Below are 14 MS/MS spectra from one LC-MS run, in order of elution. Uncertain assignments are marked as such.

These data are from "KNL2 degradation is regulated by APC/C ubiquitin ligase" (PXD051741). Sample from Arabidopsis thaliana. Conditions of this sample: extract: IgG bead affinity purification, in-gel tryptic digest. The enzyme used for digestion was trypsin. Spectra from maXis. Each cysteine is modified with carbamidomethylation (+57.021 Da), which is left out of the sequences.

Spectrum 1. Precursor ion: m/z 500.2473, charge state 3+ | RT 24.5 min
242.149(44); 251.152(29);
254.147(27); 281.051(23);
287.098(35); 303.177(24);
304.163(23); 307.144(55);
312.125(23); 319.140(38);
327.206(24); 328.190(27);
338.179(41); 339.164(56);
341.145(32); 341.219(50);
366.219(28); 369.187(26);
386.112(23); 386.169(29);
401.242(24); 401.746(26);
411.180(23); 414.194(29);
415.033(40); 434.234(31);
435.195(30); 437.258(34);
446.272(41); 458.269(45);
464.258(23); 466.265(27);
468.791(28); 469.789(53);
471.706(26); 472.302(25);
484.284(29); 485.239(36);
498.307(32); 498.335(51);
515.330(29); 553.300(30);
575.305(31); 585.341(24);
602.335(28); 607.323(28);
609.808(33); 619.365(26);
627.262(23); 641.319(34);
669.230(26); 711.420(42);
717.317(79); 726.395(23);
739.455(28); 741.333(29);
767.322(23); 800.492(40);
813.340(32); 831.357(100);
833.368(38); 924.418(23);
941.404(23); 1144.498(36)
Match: LQINAQNCLHCK (high)
Peak labels: 831.36 = y6; 717.32 = y5; 307.14 = y2; 242.15 = b2; 1144.50 = y9; 471.71 = y7-NH3++

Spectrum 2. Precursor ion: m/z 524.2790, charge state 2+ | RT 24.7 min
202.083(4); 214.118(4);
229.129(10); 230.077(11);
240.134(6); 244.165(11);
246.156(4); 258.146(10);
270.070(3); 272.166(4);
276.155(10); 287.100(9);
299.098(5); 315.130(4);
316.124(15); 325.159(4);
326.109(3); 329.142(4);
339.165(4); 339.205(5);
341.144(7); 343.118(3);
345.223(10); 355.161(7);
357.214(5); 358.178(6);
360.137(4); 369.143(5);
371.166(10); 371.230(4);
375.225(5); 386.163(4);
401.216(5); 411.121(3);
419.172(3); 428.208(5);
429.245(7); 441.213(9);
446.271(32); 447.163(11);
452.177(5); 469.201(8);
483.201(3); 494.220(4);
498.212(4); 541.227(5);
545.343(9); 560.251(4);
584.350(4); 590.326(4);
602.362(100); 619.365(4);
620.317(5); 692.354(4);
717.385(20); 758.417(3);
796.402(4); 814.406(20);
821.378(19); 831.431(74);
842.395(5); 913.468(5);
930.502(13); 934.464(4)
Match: ILSNNMVEK (high)
Protein's organism: Arabidopsis thaliana
Peak labels: 821.38 = y7; 276.16 = y2; 258.15 = y2-H2O; 357.21 = y3-H2O; 375.23 = y3; 620.32 = y5; 934.46 = y8

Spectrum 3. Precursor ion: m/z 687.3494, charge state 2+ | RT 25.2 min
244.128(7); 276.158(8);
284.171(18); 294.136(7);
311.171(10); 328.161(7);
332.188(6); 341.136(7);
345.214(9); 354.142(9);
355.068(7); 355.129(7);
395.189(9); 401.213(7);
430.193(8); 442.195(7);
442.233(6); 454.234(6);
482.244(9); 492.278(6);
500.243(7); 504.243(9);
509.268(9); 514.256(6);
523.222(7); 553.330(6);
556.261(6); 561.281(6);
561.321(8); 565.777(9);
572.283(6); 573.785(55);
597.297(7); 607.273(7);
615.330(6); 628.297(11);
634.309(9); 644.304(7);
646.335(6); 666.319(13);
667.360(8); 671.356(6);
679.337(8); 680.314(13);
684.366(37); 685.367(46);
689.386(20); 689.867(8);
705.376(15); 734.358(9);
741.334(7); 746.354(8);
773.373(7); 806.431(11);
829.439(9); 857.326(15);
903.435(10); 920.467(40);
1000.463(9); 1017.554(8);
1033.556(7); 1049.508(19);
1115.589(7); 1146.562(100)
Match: NIPENTSTEQLK (high)
Peak labels: 1146.56 = y10; 573.79 = y10++; 920.47 = y8; 1049.51 = y9; 705.38 = y6; 806.43 = y7; 903.44 = y8-NH3; 442.20 = PENT internal; 454.23 = b4

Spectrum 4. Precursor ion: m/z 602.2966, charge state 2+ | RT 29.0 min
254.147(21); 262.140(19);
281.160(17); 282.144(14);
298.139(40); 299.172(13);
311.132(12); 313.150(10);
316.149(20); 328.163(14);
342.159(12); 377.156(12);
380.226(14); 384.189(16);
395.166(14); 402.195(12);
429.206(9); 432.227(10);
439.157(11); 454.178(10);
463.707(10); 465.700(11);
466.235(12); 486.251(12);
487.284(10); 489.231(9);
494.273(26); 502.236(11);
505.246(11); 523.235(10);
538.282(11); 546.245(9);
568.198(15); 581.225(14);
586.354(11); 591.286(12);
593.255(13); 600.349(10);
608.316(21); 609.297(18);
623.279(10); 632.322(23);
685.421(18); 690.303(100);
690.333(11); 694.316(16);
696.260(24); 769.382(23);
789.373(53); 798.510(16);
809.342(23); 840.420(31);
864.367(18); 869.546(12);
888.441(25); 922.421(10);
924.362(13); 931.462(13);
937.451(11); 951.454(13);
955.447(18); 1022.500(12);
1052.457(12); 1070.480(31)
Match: DTVVVPESSDR (high)
Peak labels: 690.30 = y6; 789.37 = y7; 298.14 = b3-H2O; 888.44 = y8; 316.15 = b3; 593.26 = y5

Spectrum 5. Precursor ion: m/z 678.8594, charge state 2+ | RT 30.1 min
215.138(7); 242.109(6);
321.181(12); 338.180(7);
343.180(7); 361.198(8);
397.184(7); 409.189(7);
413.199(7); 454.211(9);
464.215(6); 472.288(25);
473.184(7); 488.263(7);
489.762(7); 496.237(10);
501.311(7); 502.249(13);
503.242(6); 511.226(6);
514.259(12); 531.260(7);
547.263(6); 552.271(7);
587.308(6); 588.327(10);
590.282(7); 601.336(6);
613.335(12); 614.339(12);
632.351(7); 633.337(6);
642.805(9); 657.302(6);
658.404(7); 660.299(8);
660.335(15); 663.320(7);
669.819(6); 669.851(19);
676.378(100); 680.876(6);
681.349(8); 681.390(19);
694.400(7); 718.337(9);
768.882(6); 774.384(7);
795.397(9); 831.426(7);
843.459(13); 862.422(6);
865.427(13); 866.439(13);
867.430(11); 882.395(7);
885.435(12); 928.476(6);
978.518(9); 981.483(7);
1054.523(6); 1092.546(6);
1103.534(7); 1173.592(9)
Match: ERVEELEPSIR (high)
Peak labels: 472.29 = y4; 669.85 = precursor-H2O++; 843.46 = y7; 614.34 = y10++; 514.26 = b4; 885.44 = b7; 867.43 = b7-H2O; 601.34 = y5

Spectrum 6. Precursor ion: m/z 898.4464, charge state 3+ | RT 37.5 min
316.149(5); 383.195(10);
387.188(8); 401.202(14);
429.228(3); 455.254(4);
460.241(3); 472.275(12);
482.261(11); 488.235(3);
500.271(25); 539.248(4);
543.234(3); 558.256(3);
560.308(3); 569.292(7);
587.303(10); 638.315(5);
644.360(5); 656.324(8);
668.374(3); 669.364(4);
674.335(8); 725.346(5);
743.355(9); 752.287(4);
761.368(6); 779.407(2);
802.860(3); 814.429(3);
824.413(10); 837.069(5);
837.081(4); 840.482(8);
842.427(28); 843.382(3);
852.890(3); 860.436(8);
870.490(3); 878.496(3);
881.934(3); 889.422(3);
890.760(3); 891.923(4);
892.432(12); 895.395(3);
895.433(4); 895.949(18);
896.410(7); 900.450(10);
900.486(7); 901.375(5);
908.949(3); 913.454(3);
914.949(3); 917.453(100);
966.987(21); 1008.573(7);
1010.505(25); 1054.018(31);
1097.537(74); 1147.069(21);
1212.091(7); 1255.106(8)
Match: ALSEVSSSVPGDASSHSSPAPVPTVEAK (high)
Peak labels: 917.45 = y19++; 1097.54 = y23++; 1054.02 = y22++; 842.43 = b9-H2O; 500.27 = b5; 1010.51 = y21++; 966.99 = y20++; 1147.07 = y24++; 401.20 = b4; 472.28 = a5; 482.26 = b5-H2O; 383.20 = b4-H2O; 587.30 = b6; 743.36 = b8-H2O; 656.32 = b7-H2O; 860.44 = b9; 1255.11 = y26++; 840.48 = y8; 674.34 = b7; 569.29 = b6-H2O; 1008.57 = y10; 761.37 = b8; 316.15 = SEV internal; 644.36 = y6; 837.07 = y26+++; 843.38 = b18++

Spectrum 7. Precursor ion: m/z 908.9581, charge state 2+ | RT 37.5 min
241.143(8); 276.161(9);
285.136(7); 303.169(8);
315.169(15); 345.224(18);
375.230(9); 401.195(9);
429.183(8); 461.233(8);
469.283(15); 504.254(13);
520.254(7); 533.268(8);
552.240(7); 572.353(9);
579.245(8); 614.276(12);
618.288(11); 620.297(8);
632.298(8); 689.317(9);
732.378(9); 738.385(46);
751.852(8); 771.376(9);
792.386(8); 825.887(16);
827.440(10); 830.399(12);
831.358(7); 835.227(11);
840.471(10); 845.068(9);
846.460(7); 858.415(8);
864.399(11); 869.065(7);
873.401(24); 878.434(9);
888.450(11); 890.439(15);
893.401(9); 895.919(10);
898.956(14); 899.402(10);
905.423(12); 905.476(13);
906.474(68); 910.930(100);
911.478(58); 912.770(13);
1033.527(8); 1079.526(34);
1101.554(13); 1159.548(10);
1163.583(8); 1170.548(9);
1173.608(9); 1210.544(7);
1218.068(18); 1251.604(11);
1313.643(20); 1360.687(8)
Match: RAQLPGDPSYIDEVEK (high)
Peak labels: 738.39 = b7; 1079.53 = y9; 1313.64 = b12; 469.28 = b4; 276.16 = y2; 375.23 = y3; 771.38 = b14++; 732.38 = y6

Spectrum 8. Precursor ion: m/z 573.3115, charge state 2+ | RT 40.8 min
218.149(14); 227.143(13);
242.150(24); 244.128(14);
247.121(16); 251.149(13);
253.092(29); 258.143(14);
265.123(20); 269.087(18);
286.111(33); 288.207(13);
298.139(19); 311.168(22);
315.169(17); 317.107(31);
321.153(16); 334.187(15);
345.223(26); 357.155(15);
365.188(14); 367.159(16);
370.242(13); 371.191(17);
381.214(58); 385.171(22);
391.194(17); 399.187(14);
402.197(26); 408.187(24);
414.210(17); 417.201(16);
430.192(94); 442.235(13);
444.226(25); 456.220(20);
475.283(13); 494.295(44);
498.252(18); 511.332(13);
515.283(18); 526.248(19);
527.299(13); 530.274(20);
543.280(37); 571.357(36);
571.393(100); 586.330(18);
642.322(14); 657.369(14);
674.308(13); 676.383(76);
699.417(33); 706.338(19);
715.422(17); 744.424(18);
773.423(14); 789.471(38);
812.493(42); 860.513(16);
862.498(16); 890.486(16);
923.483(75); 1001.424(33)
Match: NGNALTDSLLK (high)
Peak labels: 676.38 = y6; 789.47 = y7; 286.11 = b3; 269.09 = b3-NH3; 860.51 = y8; 357.16 = b4

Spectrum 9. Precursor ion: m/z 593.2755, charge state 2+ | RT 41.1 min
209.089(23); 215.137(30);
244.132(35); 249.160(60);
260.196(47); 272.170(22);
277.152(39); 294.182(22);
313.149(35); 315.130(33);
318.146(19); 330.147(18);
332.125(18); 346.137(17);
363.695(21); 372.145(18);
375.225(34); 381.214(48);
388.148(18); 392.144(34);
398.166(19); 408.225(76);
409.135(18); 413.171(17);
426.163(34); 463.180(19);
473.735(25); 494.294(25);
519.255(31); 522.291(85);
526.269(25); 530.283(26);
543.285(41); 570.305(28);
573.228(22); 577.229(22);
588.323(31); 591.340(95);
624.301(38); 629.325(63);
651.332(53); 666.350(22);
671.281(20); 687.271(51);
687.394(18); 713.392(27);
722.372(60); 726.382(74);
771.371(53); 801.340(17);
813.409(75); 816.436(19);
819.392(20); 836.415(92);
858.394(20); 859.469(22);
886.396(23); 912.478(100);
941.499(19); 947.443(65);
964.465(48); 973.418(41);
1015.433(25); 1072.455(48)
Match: LGEDFSEFNK (high)
Peak labels: 408.23 = y3; 771.37 = y6; 1072.46 = y9; 624.30 = y5; 244.13 = y2-NH3; 519.26 = y4-H2O; 1015.43 = y8; 886.40 = y7

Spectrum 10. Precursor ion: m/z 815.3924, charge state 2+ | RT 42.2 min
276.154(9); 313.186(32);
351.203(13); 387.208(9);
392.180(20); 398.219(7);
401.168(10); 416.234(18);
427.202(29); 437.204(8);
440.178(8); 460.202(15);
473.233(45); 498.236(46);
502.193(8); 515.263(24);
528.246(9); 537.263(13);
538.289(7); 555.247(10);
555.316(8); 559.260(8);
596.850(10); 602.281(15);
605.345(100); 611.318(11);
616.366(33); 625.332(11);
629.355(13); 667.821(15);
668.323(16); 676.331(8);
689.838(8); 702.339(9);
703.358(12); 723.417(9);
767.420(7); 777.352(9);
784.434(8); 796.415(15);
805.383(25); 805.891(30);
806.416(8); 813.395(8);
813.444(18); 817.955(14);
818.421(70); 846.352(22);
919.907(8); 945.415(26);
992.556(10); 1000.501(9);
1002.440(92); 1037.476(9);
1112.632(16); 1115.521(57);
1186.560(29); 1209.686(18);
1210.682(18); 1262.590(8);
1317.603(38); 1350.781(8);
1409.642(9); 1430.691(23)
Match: QAIMAIGVDEEPDNK (very high)
Protein's organism: Arabidopsis thaliana
Peak labels: 1002.44 = y9; 1115.52 = y10; 498.24 = b5-NH3; 473.23 = y4; 1317.60 = y12; 313.19 = b3; 1186.56 = y11; 427.20 = b4-NH3; 945.42 = y8; 515.26 = b5; 1430.69 = y13; 846.35 = y7; 602.28 = y5; 611.32 = b6-NH3; 401.17 = GVDE internal; 387.21 = AIMA internal; 784.43 = b8; 767.42 = b8-NH3

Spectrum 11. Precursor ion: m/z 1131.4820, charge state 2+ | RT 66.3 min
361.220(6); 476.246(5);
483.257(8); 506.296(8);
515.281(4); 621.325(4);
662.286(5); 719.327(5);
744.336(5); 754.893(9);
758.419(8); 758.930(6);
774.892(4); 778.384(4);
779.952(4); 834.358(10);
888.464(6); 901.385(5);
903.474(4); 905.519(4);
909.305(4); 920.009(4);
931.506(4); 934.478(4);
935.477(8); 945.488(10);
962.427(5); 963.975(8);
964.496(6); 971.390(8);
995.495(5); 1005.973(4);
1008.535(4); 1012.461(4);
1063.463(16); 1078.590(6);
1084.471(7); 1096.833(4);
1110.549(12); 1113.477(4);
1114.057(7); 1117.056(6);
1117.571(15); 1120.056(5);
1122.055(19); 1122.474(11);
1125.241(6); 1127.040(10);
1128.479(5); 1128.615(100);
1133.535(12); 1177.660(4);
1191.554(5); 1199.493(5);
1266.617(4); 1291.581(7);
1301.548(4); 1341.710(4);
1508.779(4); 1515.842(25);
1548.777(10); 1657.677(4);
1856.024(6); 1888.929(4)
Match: TDIMSM(ox)FEDLTQDDQDSVR (moderate); else TDIM(ox)SMFEDLTQDDQDSVR (very low)
Peak labels (best match): 1063.46 = y9; 1122.47 = precursor-H2O++; 834.36 = y7; 971.39 = b8; 1291.58 = y11; 361.22 = y3; 962.43 = y8; 901.39 = y15++; 476.25 = y4; 1199.49 = b10; 719.33 = y6

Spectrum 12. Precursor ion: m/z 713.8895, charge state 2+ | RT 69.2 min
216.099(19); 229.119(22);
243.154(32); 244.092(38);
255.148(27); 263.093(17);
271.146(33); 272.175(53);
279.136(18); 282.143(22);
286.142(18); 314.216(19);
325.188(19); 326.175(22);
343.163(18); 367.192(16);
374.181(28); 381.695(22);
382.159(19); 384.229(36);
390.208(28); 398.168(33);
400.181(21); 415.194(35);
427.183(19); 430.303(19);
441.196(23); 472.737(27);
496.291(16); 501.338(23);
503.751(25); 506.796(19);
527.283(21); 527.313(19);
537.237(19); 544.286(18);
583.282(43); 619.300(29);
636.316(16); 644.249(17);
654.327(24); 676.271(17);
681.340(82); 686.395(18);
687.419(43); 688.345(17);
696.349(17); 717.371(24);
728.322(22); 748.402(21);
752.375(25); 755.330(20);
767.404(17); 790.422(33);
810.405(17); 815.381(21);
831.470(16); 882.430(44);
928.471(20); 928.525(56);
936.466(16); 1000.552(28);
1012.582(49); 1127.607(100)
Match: WIDPEVWAALVK (high)
Peak labels: 1127.61 = y10; 272.18 = a2; 1012.58 = y9; 687.42 = y6; 415.19 = b3; 501.34 = y5; 506.80 = y9++; 430.30 = y4

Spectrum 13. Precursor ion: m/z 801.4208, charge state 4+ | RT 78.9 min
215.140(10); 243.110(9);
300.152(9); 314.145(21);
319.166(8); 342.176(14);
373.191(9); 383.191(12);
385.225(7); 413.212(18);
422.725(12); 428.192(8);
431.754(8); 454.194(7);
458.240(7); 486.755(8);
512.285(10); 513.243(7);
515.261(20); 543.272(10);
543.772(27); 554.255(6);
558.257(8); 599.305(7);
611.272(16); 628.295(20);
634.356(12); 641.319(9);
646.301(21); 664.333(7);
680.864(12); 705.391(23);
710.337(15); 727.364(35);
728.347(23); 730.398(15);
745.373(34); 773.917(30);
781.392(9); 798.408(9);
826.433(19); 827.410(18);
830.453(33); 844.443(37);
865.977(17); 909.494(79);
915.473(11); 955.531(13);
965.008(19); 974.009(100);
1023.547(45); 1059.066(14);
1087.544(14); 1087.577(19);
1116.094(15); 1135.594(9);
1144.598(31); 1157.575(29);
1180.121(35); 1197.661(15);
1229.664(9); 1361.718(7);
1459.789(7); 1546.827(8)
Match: TLESNTVVAGGGAVESALSVYLEHLATTLGSR (very high)
Peak labels: 974.01 = y18++; 909.49 = y17++; 1023.55 = y19++; 844.44 = b8; 727.36 = b7-H2O; 1180.12 = y24++; 745.37 = b7; 830.45 = y15++; 1144.60 = y23++; 773.92 = y14++; 1157.58 = b13; 728.35 = b7-NH3; 705.39 = y7; 646.30 = b6; 628.30 = b6-H2O; 965.01 = y18-H2O++; 826.43 = b8-H2O; 1087.58 = y21++; 827.41 = b8-NH3; 865.98 = y16++; 1197.66 = y11; 730.40 = y13++; 1116.09 = y22++; 1059.07 = y20++; 955.53 = y9; 634.36 = y6; 680.86 = y12++; 915.47 = b9; 215.14 = b2; 1229.66 = y25++; 1135.59 = y23-H2O++; 243.11 = AGGG internal; 1546.83 = y14; 1459.79 = y13

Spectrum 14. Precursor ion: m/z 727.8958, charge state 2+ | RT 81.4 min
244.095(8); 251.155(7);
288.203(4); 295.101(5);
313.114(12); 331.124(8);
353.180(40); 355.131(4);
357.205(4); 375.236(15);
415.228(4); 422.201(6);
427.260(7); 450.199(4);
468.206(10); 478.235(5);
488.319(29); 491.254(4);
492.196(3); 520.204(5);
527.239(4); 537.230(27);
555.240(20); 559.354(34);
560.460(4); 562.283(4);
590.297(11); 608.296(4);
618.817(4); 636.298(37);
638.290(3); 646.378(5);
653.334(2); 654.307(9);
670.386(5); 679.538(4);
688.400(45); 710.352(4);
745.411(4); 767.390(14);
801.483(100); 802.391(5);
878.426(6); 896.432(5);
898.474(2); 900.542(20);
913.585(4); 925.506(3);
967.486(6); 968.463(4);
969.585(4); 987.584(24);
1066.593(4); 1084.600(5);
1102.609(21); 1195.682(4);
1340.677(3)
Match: (pyro)-QIQDSVLEAILSR (very high)
Peak labels: 801.48 = y7; 688.40 = y6; 353.18 = b3; 636.30 = b6-H2O; 559.35 = y5; 488.32 = y4; 537.23 = b5-H2O; 987.58 = y9; 1102.61 = y10; 555.24 = b5; 900.54 = y8; 375.24 = y3; 767.39 = b7; 313.11 = QDS-H2O internal; 468.21 = b4; 654.31 = b6; 331.12 = QDS internal; 878.43 = b8-H2O; 967.49 = b9; 1084.60 = y10-H2O; 670.39 = y6-H2O; 896.43 = b8; 969.59 = y9-H2O; 450.20 = b4-H2O